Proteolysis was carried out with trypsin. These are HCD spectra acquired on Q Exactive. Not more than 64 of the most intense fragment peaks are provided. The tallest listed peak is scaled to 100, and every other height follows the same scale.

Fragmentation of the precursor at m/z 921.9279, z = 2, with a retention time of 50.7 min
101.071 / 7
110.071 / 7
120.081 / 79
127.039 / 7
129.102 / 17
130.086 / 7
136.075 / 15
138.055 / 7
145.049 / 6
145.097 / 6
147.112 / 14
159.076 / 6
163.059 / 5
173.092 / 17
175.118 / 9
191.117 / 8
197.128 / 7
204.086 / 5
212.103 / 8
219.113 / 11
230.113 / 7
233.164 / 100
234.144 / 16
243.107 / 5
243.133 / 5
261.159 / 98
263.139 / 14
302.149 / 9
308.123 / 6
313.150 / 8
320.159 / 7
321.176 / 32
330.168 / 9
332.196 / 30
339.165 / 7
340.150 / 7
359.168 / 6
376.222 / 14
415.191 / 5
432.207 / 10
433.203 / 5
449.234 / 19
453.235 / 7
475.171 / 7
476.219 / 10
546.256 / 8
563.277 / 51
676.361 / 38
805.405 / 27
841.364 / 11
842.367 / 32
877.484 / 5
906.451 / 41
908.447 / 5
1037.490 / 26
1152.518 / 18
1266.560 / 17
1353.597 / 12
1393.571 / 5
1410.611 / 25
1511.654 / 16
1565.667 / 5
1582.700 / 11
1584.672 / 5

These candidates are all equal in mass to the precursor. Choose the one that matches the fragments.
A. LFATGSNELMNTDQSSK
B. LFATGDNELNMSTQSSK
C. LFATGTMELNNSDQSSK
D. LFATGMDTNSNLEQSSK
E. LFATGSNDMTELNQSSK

Candidate E. Matching the b and y ions to the spectrum gives 12 for A, 10 for B, 10 for C, 12 for D and 17 for E.

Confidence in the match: 99%
Peak labels: 233.16 a2, 261.16 b2, 120.08 immonium F, 563.28 y5, 906.45 y8, 676.36 y6, 321.18 y3, 332.20 b3, 805.41 y7, 1037.49 y9, 1410.61 y13, 449.23 y4, 1152.52 y10, 129.10 y1-H2O, 1266.56 y11, 173.09 int AT, 1511.65 y14, 234.14 y2, 147.11 y1, 1353.60 y12, 219.11 int FA, 1582.70 y15, 432.21 y4-NH3, 302.15 int FAT-H2O, 191.12 int FA-CO, 212.10 int ATG-H2O, 546.26 y5-NH3, 101.07 immonium Q, 230.11 int ATG, 130.09 y1-NH3, 320.16 int FAT, 159.08 int TG, 145.10 int AT-CO, 1565.67 y15-NH3, 243.11 int NQ, 243.13 int EL